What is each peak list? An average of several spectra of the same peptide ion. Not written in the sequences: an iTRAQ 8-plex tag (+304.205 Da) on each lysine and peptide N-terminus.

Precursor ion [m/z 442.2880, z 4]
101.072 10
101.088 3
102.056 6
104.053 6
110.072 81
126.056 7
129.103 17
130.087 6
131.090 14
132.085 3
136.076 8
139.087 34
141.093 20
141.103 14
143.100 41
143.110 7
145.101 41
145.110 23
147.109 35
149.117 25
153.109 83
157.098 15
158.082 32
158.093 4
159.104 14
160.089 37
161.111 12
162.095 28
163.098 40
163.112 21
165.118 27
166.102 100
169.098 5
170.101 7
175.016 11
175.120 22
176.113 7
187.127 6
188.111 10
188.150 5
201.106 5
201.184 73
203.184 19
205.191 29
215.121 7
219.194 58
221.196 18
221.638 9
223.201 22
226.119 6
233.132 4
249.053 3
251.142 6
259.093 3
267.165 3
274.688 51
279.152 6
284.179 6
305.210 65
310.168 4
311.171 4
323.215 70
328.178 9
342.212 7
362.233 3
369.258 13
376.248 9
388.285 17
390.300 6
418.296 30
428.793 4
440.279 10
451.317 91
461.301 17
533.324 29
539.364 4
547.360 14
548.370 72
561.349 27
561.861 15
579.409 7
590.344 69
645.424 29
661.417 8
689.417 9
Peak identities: {"451.317": "y1", "548.370": "y2", "274.688": "y2++", "645.424": "y3", "323.215": "y3++", "539.364": "y4++", "418.296": "b1", "533.324": "b2", "590.344": "b3", "689.417": "b4", "390.300": "a1", "661.417": "a4", "305.210": "cleaved tag"}
What it could be: {"LDGVKPPK": "very high, 99%"}
PTMs: only the fixed ones
Elemental formula: C60[13C]21H140N19[15N]3O20
Calculated mass: 1765.1230 Da
Intensity explained: 29%
Source protein: Pyruvate formate-lyase 1-activating enzyme (pflA, P0A9N4)
Protein positions: 219-226
Protein's organism: Escherichia coli

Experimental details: This one is from Escherichia coli. Fragmentation by HCD.